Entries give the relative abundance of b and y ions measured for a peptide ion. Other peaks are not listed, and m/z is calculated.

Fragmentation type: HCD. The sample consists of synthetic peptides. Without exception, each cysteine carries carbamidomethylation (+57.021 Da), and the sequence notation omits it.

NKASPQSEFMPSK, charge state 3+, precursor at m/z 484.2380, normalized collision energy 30
-----
mz = 147.113 rel_int = 100 assignment = y1
mz = 234.145 rel_int = 110 assignment = y2
mz = 249.637 rel_int = 10 assignment = b5++
mz = 305.157 rel_int = 50 assignment = y5++
mz = 313.666 rel_int = 60 assignment = b6++
mz = 314.182 rel_int = 220 assignment = b3
mz = 331.198 rel_int = 999 assignment = y3
mz = 357.182 rel_int = 30 assignment = b7++
mz = 401.214 rel_int = 539 assignment = b4
mz = 413.194 rel_int = 30 assignment = y7++
mz = 462.238 rel_int = 220 assignment = y4
mz = 498.267 rel_int = 70 assignment = b5
mz = 525.750 rel_int = 30 assignment = y9++
mz = 609.307 rel_int = 430 assignment = y5
mz = 626.326 rel_int = 170 assignment = b6
mz = 713.358 rel_int = 60 assignment = b7
mz = 738.349 rel_int = 130 assignment = y6
mz = 825.381 rel_int = 440 assignment = y7
mz = 842.400 rel_int = 50 assignment = b8
mz = 953.440 rel_int = 20 assignment = y8
mz = 989.469 rel_int = 30 assignment = b9
-----

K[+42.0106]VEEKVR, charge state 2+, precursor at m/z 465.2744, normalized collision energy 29
-----
mz = 175.119 rel_int = 140 assignment = y1
mz = 270.181 rel_int = 220 assignment = b2
mz = 274.187 rel_int = 50 assignment = y2
mz = 380.222 rel_int = 60 assignment = y6++
mz = 399.224 rel_int = 50 assignment = b3
mz = 402.282 rel_int = 100 assignment = y3
mz = 528.266 rel_int = 20 assignment = b4
mz = 531.325 rel_int = 210 assignment = y4
mz = 660.367 rel_int = 999 assignment = y5
mz = 755.430 rel_int = 20 assignment = b6
mz = 759.436 rel_int = 330 assignment = y6
-----

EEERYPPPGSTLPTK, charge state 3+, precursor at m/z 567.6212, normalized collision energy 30
-----
mz = 147.113 rel_int = 90 assignment = y1
mz = 248.160 rel_int = 30 assignment = y2
mz = 259.092 rel_int = 20 assignment = b2
mz = 345.213 rel_int = 340 assignment = y3
mz = 354.153 rel_int = 100 assignment = b5++
mz = 400.729 rel_int = 50 assignment = y8++
mz = 402.680 rel_int = 360 assignment = b6++
mz = 449.256 rel_int = 130 assignment = y9++
mz = 451.206 rel_int = 110 assignment = b7++
mz = 458.297 rel_int = 50 assignment = y4
mz = 497.782 rel_int = 130 assignment = y10++
mz = 528.243 rel_int = 10 assignment = b9++
mz = 544.236 rel_int = 120 assignment = b4
mz = 646.377 rel_int = 80 assignment = y6
mz = 703.398 rel_int = 270 assignment = y7
mz = 707.299 rel_int = 609 assignment = b5
mz = 721.886 rel_int = 80 assignment = y13++
mz = 800.451 rel_int = 999 assignment = y8
mz = 804.352 rel_int = 80 assignment = b6
mz = 897.504 rel_int = 300 assignment = y9
-----

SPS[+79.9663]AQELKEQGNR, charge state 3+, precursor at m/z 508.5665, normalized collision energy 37
-----
mz = 175.119 rel_int = 290 assignment = y1
mz = 185.092 rel_int = 330 assignment = b2
mz = 289.162 rel_int = 20 assignment = y2
mz = 346.183 rel_int = 290 assignment = y3
mz = 366.193 rel_int = 150 assignment = y6++
mz = 422.735 rel_int = 120 assignment = y7++
mz = 474.242 rel_int = 509 assignment = y4
mz = 487.257 rel_int = 90 assignment = y8++
mz = 551.186 rel_int = 40 assignment = b5
mz = 551.286 rel_int = 70 assignment = y9++
mz = 586.805 rel_int = 100 assignment = y10++
mz = 603.284 rel_int = 999 assignment = y5
mz = 680.229 rel_int = 30 assignment = b6
mz = 731.379 rel_int = 569 assignment = y6
mz = 844.464 rel_int = 340 assignment = y7
mz = 973.506 rel_int = 270 assignment = y8
-----

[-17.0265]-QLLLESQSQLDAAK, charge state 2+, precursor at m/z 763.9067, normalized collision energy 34
-----
mz = 147.113 rel_int = 649 assignment = y1
mz = 218.150 rel_int = 260 assignment = y2
mz = 225.123 rel_int = 110 assignment = b2
mz = 289.187 rel_int = 280 assignment = y3
mz = 338.207 rel_int = 999 assignment = b3
mz = 404.214 rel_int = 519 assignment = y4
mz = 451.292 rel_int = 330 assignment = b4
mz = 517.298 rel_int = 360 assignment = y5
mz = 580.334 rel_int = 130 assignment = b5
mz = 645.357 rel_int = 170 assignment = y6
mz = 667.366 rel_int = 40 assignment = b6
mz = 732.389 rel_int = 659 assignment = y7
mz = 860.447 rel_int = 190 assignment = y8
mz = 882.457 rel_int = 60 assignment = b8
mz = 947.479 rel_int = 989 assignment = y9
mz = 1076.522 rel_int = 589 assignment = y10
mz = 1189.606 rel_int = 90 assignment = y11
-----

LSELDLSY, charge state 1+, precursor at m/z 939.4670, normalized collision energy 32
-----
mz = 182.081 rel_int = 90 assignment = y1
mz = 201.123 rel_int = 653 assignment = b2
mz = 269.113 rel_int = 359 assignment = y2
mz = 330.166 rel_int = 999 assignment = b3
mz = 382.197 rel_int = 26 assignment = y3
mz = 443.250 rel_int = 269 assignment = b4
mz = 558.277 rel_int = 986 assignment = b5
mz = 610.308 rel_int = 13 assignment = y5
mz = 671.361 rel_int = 102 assignment = b6
mz = 758.393 rel_int = 38 assignment = b7
-----

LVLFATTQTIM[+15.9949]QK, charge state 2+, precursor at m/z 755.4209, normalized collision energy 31
-----
mz = 147.113 rel_int = 50 assignment = y1
mz = 213.160 rel_int = 999 assignment = b2
mz = 275.171 rel_int = 60 assignment = y2
mz = 326.244 rel_int = 380 assignment = b3
mz = 422.207 rel_int = 340 assignment = y3
mz = 473.312 rel_int = 40 assignment = b4
mz = 535.291 rel_int = 120 assignment = y4
mz = 544.349 rel_int = 30 assignment = b5
mz = 592.803 rel_int = 20 assignment = y10++
mz = 636.339 rel_int = 210 assignment = y5
mz = 649.345 rel_int = 20 assignment = y11++
mz = 764.397 rel_int = 150 assignment = y6
mz = 865.445 rel_int = 260 assignment = y7
mz = 966.492 rel_int = 420 assignment = y8
mz = 1037.530 rel_int = 599 assignment = y9
mz = 1184.598 rel_int = 410 assignment = y10
mz = 1297.682 rel_int = 220 assignment = y11
-----

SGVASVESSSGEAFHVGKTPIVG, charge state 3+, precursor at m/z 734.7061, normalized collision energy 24
-----
mz = 145.061 rel_int = 20 assignment = b2
mz = 175.108 rel_int = 30 assignment = y2
mz = 244.129 rel_int = 589 assignment = b3
mz = 315.166 rel_int = 290 assignment = b4
mz = 385.245 rel_int = 160 assignment = y4
mz = 402.198 rel_int = 140 assignment = b5
mz = 454.272 rel_int = 30 assignment = y9++
mz = 486.292 rel_int = 40 assignment = y5
mz = 501.267 rel_int = 80 assignment = b6
mz = 563.324 rel_int = 30 assignment = y11++
mz = 627.846 rel_int = 10 assignment = y12++
mz = 630.309 rel_int = 50 assignment = b7
mz = 656.356 rel_int = 90 assignment = y13++
mz = 671.409 rel_int = 120 assignment = y7
mz = 699.872 rel_int = 140 assignment = y14++
mz = 717.341 rel_int = 30 assignment = b8
mz = 743.388 rel_int = 220 assignment = y15++
mz = 770.477 rel_int = 40 assignment = y8
mz = 786.904 rel_int = 500 assignment = y16++
mz = 851.426 rel_int = 999 assignment = y17++
mz = 900.960 rel_int = 460 assignment = y18++
mz = 944.476 rel_int = 739 assignment = y19++
mz = 979.995 rel_int = 569 assignment = y20++
mz = 1014.505 rel_int = 20 assignment = b21++
mz = 1029.529 rel_int = 10 assignment = y21++
mz = 1054.604 rel_int = 30 assignment = y10
mz = 1125.641 rel_int = 20 assignment = y11
mz = 1311.706 rel_int = 10 assignment = y13
-----

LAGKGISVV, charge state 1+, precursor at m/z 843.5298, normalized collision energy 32
-----
mz = 185.128 rel_int = 130 assignment = b2
mz = 217.155 rel_int = 30 assignment = y2
mz = 242.150 rel_int = 70 assignment = b3
mz = 304.187 rel_int = 20 assignment = y3
mz = 370.245 rel_int = 400 assignment = b4
mz = 427.266 rel_int = 889 assignment = b5
mz = 474.292 rel_int = 30 assignment = y5
mz = 540.350 rel_int = 999 assignment = b6
mz = 602.387 rel_int = 220 assignment = y6
mz = 627.382 rel_int = 370 assignment = b7
mz = 659.409 rel_int = 310 assignment = y7
mz = 726.451 rel_int = 509 assignment = b8
mz = 730.446 rel_int = 110 assignment = y8
-----

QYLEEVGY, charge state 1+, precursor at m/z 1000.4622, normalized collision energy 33
-----
mz = 182.081 rel_int = 143 assignment = y1
mz = 239.103 rel_int = 255 assignment = y2
mz = 292.129 rel_int = 999 assignment = b2
mz = 338.171 rel_int = 102 assignment = y3
mz = 405.213 rel_int = 897 assignment = b3
mz = 467.214 rel_int = 10 assignment = y4
mz = 534.256 rel_int = 235 assignment = b4
mz = 663.298 rel_int = 184 assignment = b5
mz = 762.367 rel_int = 31 assignment = b6
mz = 819.388 rel_int = 20 assignment = b7
-----

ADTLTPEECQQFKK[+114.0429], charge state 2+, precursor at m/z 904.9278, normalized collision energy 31
-----
mz = 187.071 rel_int = 50 assignment = b2
mz = 261.156 rel_int = 150 assignment = y1
mz = 288.119 rel_int = 410 assignment = b3
mz = 389.251 rel_int = 160 assignment = y2
mz = 401.203 rel_int = 100 assignment = b4
mz = 502.251 rel_int = 190 assignment = b5
mz = 536.319 rel_int = 130 assignment = y3
mz = 654.306 rel_int = 440 assignment = y9++
mz = 664.378 rel_int = 60 assignment = y4
mz = 704.830 rel_int = 140 assignment = y10++
mz = 792.436 rel_int = 30 assignment = y5
mz = 952.467 rel_int = 120 assignment = y6
mz = 1081.510 rel_int = 110 assignment = y7
mz = 1210.552 rel_int = 50 assignment = y8
mz = 1307.605 rel_int = 999 assignment = y9
mz = 1408.653 rel_int = 160 assignment = y10
mz = 1521.737 rel_int = 10 assignment = y11
-----

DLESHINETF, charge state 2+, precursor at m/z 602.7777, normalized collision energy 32
-----
mz = 166.086 rel_int = 999 assignment = y1
mz = 229.118 rel_int = 240 assignment = b2
mz = 267.134 rel_int = 340 assignment = y2
mz = 358.161 rel_int = 40 assignment = b3
mz = 469.714 rel_int = 40 assignment = b8++
mz = 488.722 rel_int = 20 assignment = y8++
mz = 520.238 rel_int = 20 assignment = b9++
mz = 582.252 rel_int = 250 assignment = b5
mz = 695.336 rel_int = 230 assignment = b6
mz = 809.379 rel_int = 200 assignment = b7
mz = 938.421 rel_int = 380 assignment = b8
mz = 976.437 rel_int = 50 assignment = y8
mz = 1039.469 rel_int = 100 assignment = b9
-----

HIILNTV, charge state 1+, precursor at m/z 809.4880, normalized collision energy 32
-----
mz = 219.134 rel_int = 30 assignment = y2
mz = 251.150 rel_int = 999 assignment = b2
mz = 333.177 rel_int = 50 assignment = y3
mz = 364.234 rel_int = 869 assignment = b3
mz = 477.318 rel_int = 300 assignment = b4
mz = 559.345 rel_int = 50 assignment = y5
mz = 591.361 rel_int = 150 assignment = b5
mz = 692.409 rel_int = 70 assignment = b6
-----

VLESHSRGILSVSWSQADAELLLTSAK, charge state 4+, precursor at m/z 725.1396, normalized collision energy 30
-----
mz = 147.113 rel_int = 276 assignment = y1
mz = 213.160 rel_int = 241 assignment = b2
mz = 218.150 rel_int = 69 assignment = y2
mz = 305.182 rel_int = 241 assignment = y3
mz = 342.202 rel_int = 34 assignment = b3
mz = 406.230 rel_int = 586 assignment = y4
mz = 490.270 rel_int = 69 assignment = b9++
mz = 519.314 rel_int = 655 assignment = y5
mz = 546.812 rel_int = 103 assignment = b10++
mz = 546.958 rel_int = 138 assignment = b15+++
mz = 590.328 rel_int = 276 assignment = b11++
mz = 613.323 rel_int = 172 assignment = b17+++
mz = 632.398 rel_int = 723 assignment = y6
mz = 639.862 rel_int = 172 assignment = b12++
mz = 683.378 rel_int = 999 assignment = b13++
mz = 745.482 rel_int = 620 assignment = y7
mz = 776.418 rel_int = 207 assignment = b14++
mz = 810.417 rel_int = 138 assignment = y15++
mz = 819.934 rel_int = 379 assignment = b15++
mz = 866.448 rel_int = 172 assignment = b8
mz = 874.524 rel_int = 482 assignment = y8
mz = 883.963 rel_int = 276 assignment = b16++
mz = 919.481 rel_int = 207 assignment = b17++
mz = 945.562 rel_int = 344 assignment = y9
mz = 976.995 rel_int = 413 assignment = b18++
mz = 1012.513 rel_int = 310 assignment = b19++
mz = 1060.589 rel_int = 620 assignment = y10
mz = 1077.035 rel_int = 344 assignment = b20++
mz = 1092.616 rel_int = 138 assignment = b10
mz = 1131.626 rel_int = 413 assignment = y11
mz = 1133.577 rel_int = 241 assignment = b21++
mz = 1278.716 rel_int = 138 assignment = b12
-----